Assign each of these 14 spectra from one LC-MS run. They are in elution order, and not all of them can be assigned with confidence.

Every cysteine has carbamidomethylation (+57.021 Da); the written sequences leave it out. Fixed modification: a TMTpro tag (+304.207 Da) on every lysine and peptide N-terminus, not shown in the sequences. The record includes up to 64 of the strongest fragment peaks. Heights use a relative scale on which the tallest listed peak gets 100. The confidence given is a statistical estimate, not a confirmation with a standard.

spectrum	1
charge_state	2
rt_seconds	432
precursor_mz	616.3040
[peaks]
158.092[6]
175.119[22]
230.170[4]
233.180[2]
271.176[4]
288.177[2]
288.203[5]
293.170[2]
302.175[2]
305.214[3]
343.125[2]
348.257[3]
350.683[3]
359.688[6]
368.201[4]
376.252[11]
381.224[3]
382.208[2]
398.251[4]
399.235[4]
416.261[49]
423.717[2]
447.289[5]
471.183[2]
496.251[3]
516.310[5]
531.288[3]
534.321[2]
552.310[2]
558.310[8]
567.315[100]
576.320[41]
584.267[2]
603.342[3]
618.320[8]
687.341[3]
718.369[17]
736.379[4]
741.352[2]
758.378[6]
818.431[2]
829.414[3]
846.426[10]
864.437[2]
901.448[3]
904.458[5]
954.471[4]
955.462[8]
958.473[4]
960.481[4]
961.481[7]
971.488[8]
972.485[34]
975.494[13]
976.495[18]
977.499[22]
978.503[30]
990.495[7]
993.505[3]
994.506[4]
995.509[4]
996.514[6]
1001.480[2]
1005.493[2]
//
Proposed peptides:
* AAS[Phospho]SDQLR	95%
* AASS[Phospho]DQLR	5%
These differ only in where the modification sits.
Peaks accounted for for the first candidate:
mz,ion
158.092,y1-NH3+
175.119,y1+
271.176,y2-NH3+
288.203,y2+
305.214,whole tag
348.257,a1+
376.252,b1+
398.251,y3-H2O+
399.235,y3-NH3+
416.261,y3+
447.289,b2+
516.310,b3-H3PO4+
531.288,y4+
567.315,parent-H3PO4++
603.342,b4-H3PO4+
618.320,y5+
687.341,y6-H3PO4+
718.369,b5-H3PO4+
758.378,y7-H3PO4+
846.426,b6-H3PO4+

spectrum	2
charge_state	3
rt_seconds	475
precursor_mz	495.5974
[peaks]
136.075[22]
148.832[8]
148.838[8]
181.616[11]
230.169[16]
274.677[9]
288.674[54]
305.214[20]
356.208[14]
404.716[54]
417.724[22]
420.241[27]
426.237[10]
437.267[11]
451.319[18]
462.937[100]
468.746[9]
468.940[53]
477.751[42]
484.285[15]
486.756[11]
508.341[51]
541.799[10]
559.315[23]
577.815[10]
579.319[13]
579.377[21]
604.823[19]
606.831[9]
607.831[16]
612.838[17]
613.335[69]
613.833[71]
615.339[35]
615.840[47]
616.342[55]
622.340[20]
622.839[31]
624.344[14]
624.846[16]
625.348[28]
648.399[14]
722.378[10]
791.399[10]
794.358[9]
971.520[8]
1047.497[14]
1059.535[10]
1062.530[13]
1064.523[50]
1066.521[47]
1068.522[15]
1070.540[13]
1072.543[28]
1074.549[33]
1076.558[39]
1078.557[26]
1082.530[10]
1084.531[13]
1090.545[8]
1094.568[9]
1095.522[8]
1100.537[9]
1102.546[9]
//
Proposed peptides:
* DRYS[Phospho]AGK	99%
Peaks accounted for:
mz,ion
136.075,imm Y
288.674,b2++
305.214,whole tag
404.716,b4-H3PO4++
420.241,b1+
451.319,y1+
462.937,parent-H3PO4+++
468.746,b6-H3PO4++
484.285,y6-H3PO4++
508.341,y2+
559.315,b2-NH3+
579.377,y3+
648.399,y4-H3PO4+
722.378,b3-NH3+

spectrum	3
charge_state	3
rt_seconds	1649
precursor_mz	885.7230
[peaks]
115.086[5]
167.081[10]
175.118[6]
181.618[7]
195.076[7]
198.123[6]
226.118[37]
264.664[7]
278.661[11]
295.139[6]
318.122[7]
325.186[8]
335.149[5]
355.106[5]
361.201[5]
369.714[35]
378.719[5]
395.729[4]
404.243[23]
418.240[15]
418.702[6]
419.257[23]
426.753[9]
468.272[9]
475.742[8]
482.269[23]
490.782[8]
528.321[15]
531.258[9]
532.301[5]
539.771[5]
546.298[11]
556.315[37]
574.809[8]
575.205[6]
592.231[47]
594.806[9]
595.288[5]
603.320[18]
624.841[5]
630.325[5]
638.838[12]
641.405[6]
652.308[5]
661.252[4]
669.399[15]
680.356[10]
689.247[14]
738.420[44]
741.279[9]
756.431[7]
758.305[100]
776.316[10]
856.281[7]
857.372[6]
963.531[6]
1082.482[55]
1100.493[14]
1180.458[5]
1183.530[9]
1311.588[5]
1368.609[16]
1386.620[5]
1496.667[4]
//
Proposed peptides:
* NHLS[Phospho]PQQGGATPQVPS[Phospho]PCCR	99%
Peaks accounted for:
mz,ion
175.118,y1+
198.123,int. PQ-CO
226.118,int. PQ
278.661,b2++
318.122,y2-NH3+
325.186,int. PQV
335.149,y2+
369.714,b4-H3PO4++
418.240,b5-H3PO4++
418.702,b4++
419.257,b1+
482.269,b6-H3PO4++
528.321,a2+
531.258,b6++
546.298,b7-H3PO4++
556.315,b2+
574.809,b8-H3PO4++
575.205,y4-NH3+
592.231,y4+
595.288,b7++
603.320,b9-H3PO4++
638.838,b10-H3PO4++
641.405,a3+
652.308,b9++
661.252,y5-H3PO4+
669.399,b3+
738.420,b4-H3PO4+
758.305,y6-H3PO4+
856.281,y6+
857.372,y7-H3PO4+
963.531,b6-H3PO4+
1082.482,y9-H3PO4+
1180.458,y9+
1183.530,y10-H3PO4+
1311.588,y12-H3PO4+
1368.609,y13-H3PO4+
1496.667,y14-H3PO4+

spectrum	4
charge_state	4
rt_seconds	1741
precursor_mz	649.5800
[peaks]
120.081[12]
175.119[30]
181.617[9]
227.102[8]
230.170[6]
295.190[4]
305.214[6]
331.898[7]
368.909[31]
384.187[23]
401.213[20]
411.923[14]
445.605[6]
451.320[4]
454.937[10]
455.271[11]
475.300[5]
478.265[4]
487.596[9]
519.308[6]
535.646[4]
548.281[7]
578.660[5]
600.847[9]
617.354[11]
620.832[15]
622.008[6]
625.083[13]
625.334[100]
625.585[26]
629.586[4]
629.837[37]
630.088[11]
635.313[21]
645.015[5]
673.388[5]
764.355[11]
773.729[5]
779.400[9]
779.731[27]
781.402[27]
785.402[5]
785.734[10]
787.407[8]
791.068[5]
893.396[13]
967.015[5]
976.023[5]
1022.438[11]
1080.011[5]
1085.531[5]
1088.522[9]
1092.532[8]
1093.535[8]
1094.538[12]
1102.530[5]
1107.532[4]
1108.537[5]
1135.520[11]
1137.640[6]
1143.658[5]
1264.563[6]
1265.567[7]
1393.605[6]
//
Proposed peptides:
* QRKT[Phospho]EELEEESFPER	99%
Peaks accounted for:
mz,ion
120.081,imm F
175.119,y1+
295.190,b2++
305.214,whole tag
384.187,y3-NH3+
401.213,y3+
487.596,b6+++
548.281,y4+
625.083,parent-H3PO4++++
635.313,y5+
764.355,y6+
893.396,y7+
1022.438,y8+
1135.520,y9+
1264.563,y10+
1265.567,y10+ iso1
1393.605,y11+

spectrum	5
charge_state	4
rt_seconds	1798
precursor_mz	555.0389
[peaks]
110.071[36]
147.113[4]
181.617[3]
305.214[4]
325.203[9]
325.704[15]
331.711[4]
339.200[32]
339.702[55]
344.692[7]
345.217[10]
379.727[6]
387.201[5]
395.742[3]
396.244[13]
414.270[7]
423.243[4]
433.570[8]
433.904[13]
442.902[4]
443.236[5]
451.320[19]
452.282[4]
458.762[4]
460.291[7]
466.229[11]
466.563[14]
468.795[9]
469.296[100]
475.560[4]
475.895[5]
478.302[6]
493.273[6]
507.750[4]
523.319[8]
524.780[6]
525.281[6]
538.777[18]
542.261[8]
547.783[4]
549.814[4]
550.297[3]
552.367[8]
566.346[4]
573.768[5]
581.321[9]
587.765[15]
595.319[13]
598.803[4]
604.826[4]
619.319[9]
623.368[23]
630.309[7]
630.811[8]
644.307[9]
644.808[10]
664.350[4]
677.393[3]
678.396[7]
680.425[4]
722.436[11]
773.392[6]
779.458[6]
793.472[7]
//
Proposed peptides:
* RLDS[Phospho]SACLHAVGDK	90%
* RLDSS[Phospho]ACLHAVGDK	10%
These differ only in where the modification sits.
Peaks accounted for for the first candidate:
mz,ion
110.071,imm H
305.214,whole tag
345.217,b3++
379.727,b4-H3PO4++
423.243,b5-H3PO4++
451.320,y1+
458.762,b6-H3PO4++
475.560,b9+++
475.895,b9+++ iso1
507.750,b6++
538.777,b7-H3PO4++
566.346,y2+
587.765,b7++
595.319,b8-H3PO4++
623.368,y3+
644.307,b8++
644.808,b8++ iso1
722.436,y4+
773.392,y12-H3PO4++
793.472,y5+

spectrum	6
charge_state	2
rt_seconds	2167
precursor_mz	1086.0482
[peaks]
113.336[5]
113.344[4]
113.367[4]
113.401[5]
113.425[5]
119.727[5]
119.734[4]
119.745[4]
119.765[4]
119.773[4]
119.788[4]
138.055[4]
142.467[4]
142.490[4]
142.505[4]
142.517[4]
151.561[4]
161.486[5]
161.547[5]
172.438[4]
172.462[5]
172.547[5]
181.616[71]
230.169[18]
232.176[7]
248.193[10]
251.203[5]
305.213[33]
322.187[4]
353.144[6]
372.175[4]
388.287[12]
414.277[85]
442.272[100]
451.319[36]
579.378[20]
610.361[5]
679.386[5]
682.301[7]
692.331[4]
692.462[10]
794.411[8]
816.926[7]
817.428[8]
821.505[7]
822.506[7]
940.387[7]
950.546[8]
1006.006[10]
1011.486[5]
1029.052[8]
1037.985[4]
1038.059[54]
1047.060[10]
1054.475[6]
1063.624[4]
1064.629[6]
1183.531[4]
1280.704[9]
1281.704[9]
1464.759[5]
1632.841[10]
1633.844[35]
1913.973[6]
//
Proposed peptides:
* HPAS[Phospho]DSEIEELQK	80%
* HPASDS[Phospho]EIEELQK	20%
These differ only in where the modification sits.
Peaks accounted for for the first candidate:
mz,ion
305.213,whole tag
372.175,int. EIE
414.277,a1+
442.272,b1+
451.319,y1+
579.378,y2+
610.361,b3+
679.386,b4-H3PO4+
692.462,y3+
794.411,b5-H3PO4+
821.505,y4+
822.506,y4+ iso1
950.546,y5+
1063.624,y6+

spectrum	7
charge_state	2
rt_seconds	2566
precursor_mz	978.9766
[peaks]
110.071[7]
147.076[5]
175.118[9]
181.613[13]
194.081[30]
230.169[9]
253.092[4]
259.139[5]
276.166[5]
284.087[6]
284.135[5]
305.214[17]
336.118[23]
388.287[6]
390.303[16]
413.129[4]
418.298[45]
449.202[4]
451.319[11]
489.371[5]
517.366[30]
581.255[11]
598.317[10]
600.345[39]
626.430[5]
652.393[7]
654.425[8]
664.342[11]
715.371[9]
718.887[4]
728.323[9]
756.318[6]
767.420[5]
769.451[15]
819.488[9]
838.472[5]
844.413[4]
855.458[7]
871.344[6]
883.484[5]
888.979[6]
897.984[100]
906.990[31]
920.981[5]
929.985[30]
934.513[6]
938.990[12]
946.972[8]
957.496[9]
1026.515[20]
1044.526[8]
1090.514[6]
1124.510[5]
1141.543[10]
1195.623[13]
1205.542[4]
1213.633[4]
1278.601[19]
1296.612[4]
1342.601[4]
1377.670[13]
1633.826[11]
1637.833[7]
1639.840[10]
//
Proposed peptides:
* LVHDS[Phospho]LEDLQM[Oxidation]TR	99%
Peaks accounted for:
mz,ion
110.071,imm H
175.118,y1+
259.139,y2-NH3+
276.166,y2+
305.214,whole tag
390.303,a1+
418.298,b1+
489.371,a2+
517.366,b2+
598.317,b8-H3PO4++
600.345,y5-CH4SO+
626.430,a3+
654.425,b3+
664.342,y5+
715.371,y6-CH4SO+
718.887,b10-H3PO4++
769.451,b4+
838.472,b5-H3PO4+
844.413,y7-CH4SO+
929.985,parent-H3PO4++
946.972,parent-CH4SO++
957.496,y8-CH4SO+
1090.514,y9-H3PO4+
1195.623,b8-H3PO4+
1205.542,y10-H3PO4+
1342.601,y11-H3PO4+

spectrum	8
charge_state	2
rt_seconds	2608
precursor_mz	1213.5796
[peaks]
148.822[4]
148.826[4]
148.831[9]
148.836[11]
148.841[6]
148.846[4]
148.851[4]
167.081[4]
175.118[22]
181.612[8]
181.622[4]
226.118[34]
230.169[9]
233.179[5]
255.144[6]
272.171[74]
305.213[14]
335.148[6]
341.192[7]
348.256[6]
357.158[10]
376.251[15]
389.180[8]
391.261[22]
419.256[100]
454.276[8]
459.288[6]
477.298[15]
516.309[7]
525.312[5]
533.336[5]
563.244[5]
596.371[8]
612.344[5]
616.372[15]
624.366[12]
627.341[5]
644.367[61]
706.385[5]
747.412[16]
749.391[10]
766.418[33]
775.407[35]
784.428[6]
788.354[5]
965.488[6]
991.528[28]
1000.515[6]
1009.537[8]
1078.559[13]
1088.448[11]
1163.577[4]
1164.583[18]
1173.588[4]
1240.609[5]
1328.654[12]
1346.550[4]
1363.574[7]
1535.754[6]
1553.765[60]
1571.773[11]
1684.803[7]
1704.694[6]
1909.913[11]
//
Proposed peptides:
* NPQMPQYSSPQPGSALS[Phospho]PR	99%
Peaks accounted for:
mz,ion
175.118,y1+
226.118,int. PQ
255.144,y2-NH3+
272.171,y2+
305.213,whole tag
341.192,y3-H3PO4+
357.158,int. PQM
389.180,int. PQY
391.261,a1+
419.256,b1+
454.276,y4-H3PO4+
516.309,b2+
525.312,y5-H3PO4+
563.244,int. PQYSS
612.344,y6-H3PO4+
616.372,a3+
627.341,b3-NH3+
644.367,b3+
747.412,a4+
766.418,y8-H3PO4+
775.407,b4+
991.528,y10-H3PO4+
1000.515,b6+
1078.559,y11-H3PO4+
1163.577,b7+
1164.583,parent-H3PO4++
1328.654,y13-H3PO4+
1553.765,y15-H3PO4+
1684.803,y16-H3PO4+
1909.913,y18-H3PO4+

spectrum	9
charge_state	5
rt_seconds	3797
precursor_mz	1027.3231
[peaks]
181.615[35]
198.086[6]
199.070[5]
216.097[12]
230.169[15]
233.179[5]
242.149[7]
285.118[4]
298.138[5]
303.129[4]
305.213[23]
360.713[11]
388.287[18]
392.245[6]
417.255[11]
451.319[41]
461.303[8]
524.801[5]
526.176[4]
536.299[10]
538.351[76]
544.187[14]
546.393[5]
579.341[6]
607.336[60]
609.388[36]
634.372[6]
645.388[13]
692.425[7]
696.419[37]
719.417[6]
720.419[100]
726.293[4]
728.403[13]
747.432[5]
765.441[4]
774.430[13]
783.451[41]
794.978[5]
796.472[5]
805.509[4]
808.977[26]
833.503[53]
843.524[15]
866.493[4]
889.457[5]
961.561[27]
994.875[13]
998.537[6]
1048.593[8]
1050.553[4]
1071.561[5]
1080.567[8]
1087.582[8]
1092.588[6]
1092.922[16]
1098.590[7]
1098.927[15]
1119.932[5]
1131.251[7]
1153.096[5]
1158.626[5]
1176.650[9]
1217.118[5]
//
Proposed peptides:
* SGSALLQSQSS[Phospho]TEDPKDEPAELKPDSEDLSSQSSASK	30%
* SGSALLQSQS[Phospho]STEDPKDEPAELKPDSEDLSSQSSASK	20%
* SGSALLQSQSSTEDPKDEPAELKPDSEDLS[Phospho]SQSSASK	20%
* SGSALLQSQSST[Phospho]EDPKDEPAELKPDSEDLSSQSSASK	10%
These differ only in where the modification sits.
Peaks accounted for for the first candidate:
mz,ion
198.086,int. QS-H2O
216.097,int. QS
242.149,int. LQ
285.118,int. SQS-H2O
298.138,int. EPA
303.129,int. SQS
305.213,whole tag
392.245,b1+
451.319,y1+
536.299,b3+
538.351,y2+
544.187,int. PDSED
546.393,int. LK
579.341,a4+
607.336,b4+
609.388,y3+
645.388,int. DPK
692.425,a5+
696.419,y4+
720.419,b5+
765.441,y5-H2O+
774.430,int. EDPK
783.451,y5+
805.509,a6+
833.503,b6+
843.524,int. PAELK
961.561,b7+
998.537,y7+
1048.593,b8+
1087.582,y15++
1119.932,y23+++
1131.251,b23+++
1176.650,b9+

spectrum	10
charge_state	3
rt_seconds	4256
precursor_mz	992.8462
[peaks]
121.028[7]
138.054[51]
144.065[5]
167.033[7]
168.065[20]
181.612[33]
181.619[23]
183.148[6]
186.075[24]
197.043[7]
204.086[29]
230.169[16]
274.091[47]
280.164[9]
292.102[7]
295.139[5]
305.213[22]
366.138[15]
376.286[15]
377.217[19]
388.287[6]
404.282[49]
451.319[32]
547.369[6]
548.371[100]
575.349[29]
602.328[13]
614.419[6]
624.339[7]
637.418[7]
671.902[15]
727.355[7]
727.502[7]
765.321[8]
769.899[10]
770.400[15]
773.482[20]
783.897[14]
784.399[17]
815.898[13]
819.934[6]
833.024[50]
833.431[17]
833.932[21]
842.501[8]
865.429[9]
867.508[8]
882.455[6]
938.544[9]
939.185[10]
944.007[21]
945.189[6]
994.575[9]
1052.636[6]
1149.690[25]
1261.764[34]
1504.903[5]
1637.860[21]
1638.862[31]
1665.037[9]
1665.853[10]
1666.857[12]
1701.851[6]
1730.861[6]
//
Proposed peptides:
* M[Oxidation]ESMNRPYTSLVPPLS[Phospho]PQPK	45%
* MESM[Oxidation]NRPYTSLVPPLS[Phospho]PQPK	40%
These differ only in where the modification sits.
Peaks accounted for for the first candidate:
mz,ion
305.213,whole tag
451.319,y1+
548.371,y2+
575.349,y8-H3PO4++
624.339,y8++
770.400,y17+++
773.482,y4+
815.898,b11++
842.501,y5-H3PO4+
865.429,b12++
1052.636,y7-H3PO4+
1149.690,y8-H3PO4+
1665.853,b12-CH4SO+
1666.857,b12-CH4SO+ iso1

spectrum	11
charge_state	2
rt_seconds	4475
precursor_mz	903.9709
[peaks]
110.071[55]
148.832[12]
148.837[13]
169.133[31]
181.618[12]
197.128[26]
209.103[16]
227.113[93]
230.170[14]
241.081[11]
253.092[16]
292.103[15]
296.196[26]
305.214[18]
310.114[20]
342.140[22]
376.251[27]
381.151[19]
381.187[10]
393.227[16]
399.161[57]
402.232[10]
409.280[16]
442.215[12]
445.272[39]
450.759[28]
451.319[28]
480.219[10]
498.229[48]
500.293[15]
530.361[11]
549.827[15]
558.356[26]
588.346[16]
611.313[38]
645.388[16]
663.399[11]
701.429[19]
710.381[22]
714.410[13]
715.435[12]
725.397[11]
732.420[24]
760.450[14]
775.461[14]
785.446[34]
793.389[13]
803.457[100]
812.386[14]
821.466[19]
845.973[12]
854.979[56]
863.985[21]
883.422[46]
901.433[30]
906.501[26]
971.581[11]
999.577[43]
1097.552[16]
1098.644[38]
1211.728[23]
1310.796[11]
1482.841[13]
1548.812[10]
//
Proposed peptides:
* AS[Phospho]LSSAPVVLVGDHA	95%
Peaks accounted for:
mz,ion
110.071,imm H
169.133,int. PV-CO
197.128,int. PV
209.103,y2-H2O+
227.113,y2+
253.092,int. DH
296.196,int. PVV
305.214,whole tag
310.114,int. GDH
342.140,y3+
376.251,b1+
381.151,y4-H2O+
399.161,y4+
409.280,int. PVVL
445.272,b2-H3PO4+
480.219,y5-H2O+
498.229,y5+
558.356,b3-H3PO4+
611.313,y6+
645.388,b4-H3PO4+
710.381,y7+
732.420,b5-H3PO4+
803.457,b6-H3PO4+
812.386,b5-H2O+
854.979,parent-H3PO4++
883.422,b6-H2O+
901.433,b6+
906.501,y9+
999.577,b8-H3PO4+
1097.552,b8+
1098.644,b9-H3PO4+
1211.728,b10-H3PO4+
1310.796,b11-H3PO4+
1482.841,b13-H3PO4+

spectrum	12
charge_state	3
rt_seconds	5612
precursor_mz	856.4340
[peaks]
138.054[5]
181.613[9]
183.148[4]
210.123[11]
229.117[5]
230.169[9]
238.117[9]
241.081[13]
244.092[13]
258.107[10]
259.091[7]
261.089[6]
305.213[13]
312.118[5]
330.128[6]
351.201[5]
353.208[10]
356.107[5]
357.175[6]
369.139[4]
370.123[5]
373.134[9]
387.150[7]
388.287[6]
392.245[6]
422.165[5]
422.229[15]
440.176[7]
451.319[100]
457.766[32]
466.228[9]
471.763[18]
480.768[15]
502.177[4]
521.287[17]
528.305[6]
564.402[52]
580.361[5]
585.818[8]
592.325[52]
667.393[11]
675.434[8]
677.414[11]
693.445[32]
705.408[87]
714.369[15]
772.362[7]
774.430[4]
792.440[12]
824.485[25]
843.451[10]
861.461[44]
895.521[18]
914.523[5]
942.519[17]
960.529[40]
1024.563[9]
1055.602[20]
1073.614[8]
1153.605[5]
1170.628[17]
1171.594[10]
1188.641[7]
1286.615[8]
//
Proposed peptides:
* SEALSS[Phospho]VLDQEEAMEIK	95%
Peaks accounted for:
mz,ion
229.117,int. LD
241.081,int. EE-H2O
244.092,int. DQ
258.107,int. QE
259.091,int. EE
261.089,int. ME
305.213,whole tag
312.118,int. EEA-H2O
330.128,int. EEA
357.175,int. LDQ
369.139,int. QEE-H2O
373.134,int. DQE
387.150,int. QEE
392.245,b1+
451.319,y1+
502.177,int. DQEE
521.287,b2+
564.402,y2+
592.325,b3+
675.434,y3-H2O+
677.414,a4+
693.445,y3+
705.408,b4+
774.430,b5-H2O+
792.440,b5+
824.485,y4+
861.461,b6-H3PO4+
895.521,y5+
960.529,b7-H3PO4+
1024.563,y6+
1073.614,b8-H3PO4+
1153.605,y7+
1171.594,b8+
1188.641,b9-H3PO4+
1286.615,b9+

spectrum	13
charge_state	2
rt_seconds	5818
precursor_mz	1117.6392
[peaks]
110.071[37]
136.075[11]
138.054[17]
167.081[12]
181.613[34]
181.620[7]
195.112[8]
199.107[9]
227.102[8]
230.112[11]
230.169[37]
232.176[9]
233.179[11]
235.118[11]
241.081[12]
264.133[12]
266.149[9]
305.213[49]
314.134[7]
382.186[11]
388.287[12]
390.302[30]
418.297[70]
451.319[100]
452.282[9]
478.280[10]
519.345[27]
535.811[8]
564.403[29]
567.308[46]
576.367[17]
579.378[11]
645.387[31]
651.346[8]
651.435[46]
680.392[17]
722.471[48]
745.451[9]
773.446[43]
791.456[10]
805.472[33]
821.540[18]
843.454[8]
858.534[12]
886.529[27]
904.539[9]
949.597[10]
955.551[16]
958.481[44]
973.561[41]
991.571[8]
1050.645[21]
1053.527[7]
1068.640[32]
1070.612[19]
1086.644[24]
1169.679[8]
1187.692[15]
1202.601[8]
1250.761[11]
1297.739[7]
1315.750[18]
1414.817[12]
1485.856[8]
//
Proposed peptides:
* LTGS[Phospho]QLSITQVASIK	85%
* LTGSQLS[Phospho]ITQVASIK	15%
These differ only in where the modification sits.
Peaks accounted for for the first candidate:
mz,ion
230.112,int. TQ
305.213,whole tag
390.302,a1+
418.297,b1+
451.319,y1+
519.345,b2+
564.403,y2+
576.367,b3+
645.387,b4-H3PO4+
651.435,y3+
722.471,y4+
773.446,b5-H3PO4+
821.540,y5+
886.529,b6-H3PO4+
949.597,y6+
973.561,b7-H3PO4+
1050.645,y7+
1053.527,b7-H2O+
1068.640,parent-H3PO4++
1086.644,b8-H3PO4+
1187.692,b9-H3PO4+
1250.761,y9+
1315.750,b10-H3PO4+
1414.817,b11-H3PO4+
1485.856,b12-H3PO4+

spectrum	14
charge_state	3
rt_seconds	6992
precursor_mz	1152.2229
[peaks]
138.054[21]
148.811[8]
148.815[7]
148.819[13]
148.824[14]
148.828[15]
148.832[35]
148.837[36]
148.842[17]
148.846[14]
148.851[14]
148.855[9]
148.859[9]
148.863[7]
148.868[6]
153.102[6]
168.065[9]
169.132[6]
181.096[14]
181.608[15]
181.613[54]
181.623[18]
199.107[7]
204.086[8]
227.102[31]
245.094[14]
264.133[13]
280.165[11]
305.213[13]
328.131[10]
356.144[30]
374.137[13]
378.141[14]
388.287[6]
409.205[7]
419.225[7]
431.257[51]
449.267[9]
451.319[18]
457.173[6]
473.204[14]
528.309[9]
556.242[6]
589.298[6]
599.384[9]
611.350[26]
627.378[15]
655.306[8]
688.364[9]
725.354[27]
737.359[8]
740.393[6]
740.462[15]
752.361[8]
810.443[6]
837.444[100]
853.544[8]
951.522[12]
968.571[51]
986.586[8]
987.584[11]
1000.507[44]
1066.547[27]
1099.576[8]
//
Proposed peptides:
* GS[Phospho]PVLLDPEELAPVT[Phospho]PM[Oxidation]EVYPECK	99%
Peaks accounted for:
mz,ion
199.107,int. PE-CO
227.102,int. PE
245.094,int. PM[Oxidation]
305.213,whole tag
356.144,int. PEE
374.137,int. PM[Oxidation]E
378.141,int. PVT[Phospho]
419.225,y4++
431.257,b2-H3PO4+
451.319,y1+
473.204,int. PM[Oxidation]EV
528.309,b3-H3PO4+
611.350,y2+
627.378,b4-H3PO4+
725.354,b4+
740.393,y3+
740.462,b5-H3PO4+
837.444,y4+
853.544,b6-H3PO4+
951.522,b6+
968.571,b7-H3PO4+
1000.507,y5+
1066.547,b7+
1099.576,y6+

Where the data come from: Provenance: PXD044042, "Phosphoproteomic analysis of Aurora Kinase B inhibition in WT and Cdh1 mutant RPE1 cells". Material from Homo sapiens was analysed. The sample: strain: RPE1; material: cells; tmt mix: wild type and Cdh1 mutant, barasertib and untreated. Proteins were proteolysed with trypsin. Acquisition details: instrument Orbitrap Eclipse, fragmentation HCD.